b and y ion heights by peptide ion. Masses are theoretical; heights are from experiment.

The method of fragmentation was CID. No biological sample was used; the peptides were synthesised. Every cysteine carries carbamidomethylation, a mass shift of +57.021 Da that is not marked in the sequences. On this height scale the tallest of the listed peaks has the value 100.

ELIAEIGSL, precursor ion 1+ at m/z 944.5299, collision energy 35
356.218 : 5 b3+
389.239 : 6 y4+
427.255 : 10 b4+
518.282 : 11 y5+
556.298 : 69 b5+
589.319 : 15 y6+
669.382 : 89 b6+
702.403 : 10 y7+
726.403 : 48 b7+
813.435 : 100 b8+

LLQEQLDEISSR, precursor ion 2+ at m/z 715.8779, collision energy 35
227.175 : 6 b2+
262.151 : 12 y2+
349.183 : 76 y3+
353.672 : 3 y6++
355.234 : 16 b3+
462.267 : 40 y4+
474.243 : 1 y8++
484.277 : 17 b4+
591.310 : 34 y5+
602.794 : 100 y10++
612.335 : 24 b5+
659.336 : 17 y11++
706.337 : 95 y6+
725.419 : 17 b6+
819.421 : 74 y7+
840.446 : 20 b7+
947.479 : 51 y8+
969.489 : 21 b8+
1076.522 : 69 y9+
1082.573 : 43 b9+
1169.605 : 11 b10+
1204.580 : 23 y10+
1256.637 : 1 b11+

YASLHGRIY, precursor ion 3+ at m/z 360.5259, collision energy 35
182.081 : 1 y1+
235.108 : 8 b2+
286.645 : 3 b5++
323.177 : 12 y5++
379.719 : 2 y6++
423.235 : 81 y7++
449.748 : 14 b8++
458.754 : 100 y8++
508.288 : 6 y4+
645.347 : 2 y5+

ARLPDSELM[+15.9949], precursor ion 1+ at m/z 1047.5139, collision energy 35
341.230 : 3 b3+
553.309 : 100 b5+
640.341 : 4 b6+
707.292 : 7 y6+
769.384 : 36 b7+
820.376 : 6 y7+
882.468 : 41 b8+

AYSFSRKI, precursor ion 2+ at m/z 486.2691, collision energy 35
235.108 : 27 b2+
260.197 : 10 y2+
322.140 : 12 b3+
369.219 : 100 y6++
416.298 : 5 y3+
420.722 : 15 b7++
450.751 : 48 y7++
469.208 : 20 b4+
503.330 : 27 y4+
650.398 : 32 y5+
712.341 : 8 b6+
737.430 : 92 y6+
840.436 : 8 b7+

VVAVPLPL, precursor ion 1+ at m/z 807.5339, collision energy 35
229.155 : 13 y2+
270.181 : 3 b3+
369.250 : 8 b4+
439.292 : 100 y4+
466.302 : 2 b5+
538.360 : 9 y5+
579.386 : 63 b6+
609.397 : 8 y6+
676.439 : 4 b7+

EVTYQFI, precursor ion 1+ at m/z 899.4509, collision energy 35
330.166 : 2 b3+
407.229 : 13 y3+
493.229 : 4 b4+
570.292 : 15 y4+
621.288 : 45 b5+
671.340 : 21 y5+
768.356 : 100 b6+

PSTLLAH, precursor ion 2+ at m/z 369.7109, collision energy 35
156.077 : 88 y1+
185.092 : 33 b2+
227.114 : 62 y2+
277.668 : 4 y5++
286.140 : 7 b3+
321.184 : 6 y6++
340.198 : 30 y3+
399.224 : 10 b4+
453.282 : 39 y4+
512.308 : 100 b5+
554.330 : 91 y5+
583.345 : 30 b6+
641.362 : 49 y6+

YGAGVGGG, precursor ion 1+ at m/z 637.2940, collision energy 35
190.082 : 2 y3+
221.092 : 2 b2+
289.151 : 5 y4+
292.129 : 3 b3+
346.172 : 20 y5+
349.151 : 11 b4+
417.209 : 15 y6+
448.219 : 100 b5+
474.231 : 4 y7+
505.241 : 18 b6+
562.262 : 7 b7+

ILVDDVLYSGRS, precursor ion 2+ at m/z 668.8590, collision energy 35
227.175 : 20 b2+
262.151 : 2 y2+
319.172 : 20 y3+
326.244 : 8 b3+
406.204 : 56 y4+
441.271 : 12 b4+
555.775 : 13 y10++
556.298 : 31 b5+
569.268 : 100 y5+
612.317 : 11 y11++
616.338 : 90 b11++
655.366 : 24 b6+
682.352 : 80 y6+
768.450 : 47 b7+
781.420 : 19 y7+
896.447 : 17 y8+
931.513 : 32 b8+
1011.474 : 45 y9+
1018.546 : 9 b9+
1075.567 : 2 b10+
1110.543 : 80 y10+
1223.627 : 3 y11+

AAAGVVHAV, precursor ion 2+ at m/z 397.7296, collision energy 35
143.081 : 27 b2+
189.123 : 3 y2+
214.119 : 18 b3+
271.140 : 9 b4+
326.182 : 10 y3+
326.692 : 57 y7++
339.190 : 3 b8++
362.211 : 8 y8++
370.208 : 68 b5+
425.251 : 94 y4+
469.277 : 6 b6+
524.319 : 14 y5+
581.341 : 47 y6+
606.336 : 4 b7+
652.378 : 100 y7+
677.373 : 5 b8+
723.415 : 2 y8+

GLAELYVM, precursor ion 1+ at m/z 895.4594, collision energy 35
484.277 : 6 b5+
525.274 : 1 y4+
647.340 : 37 b6+
654.317 : 1 y5+
725.354 : 1 y6+
746.408 : 100 b7+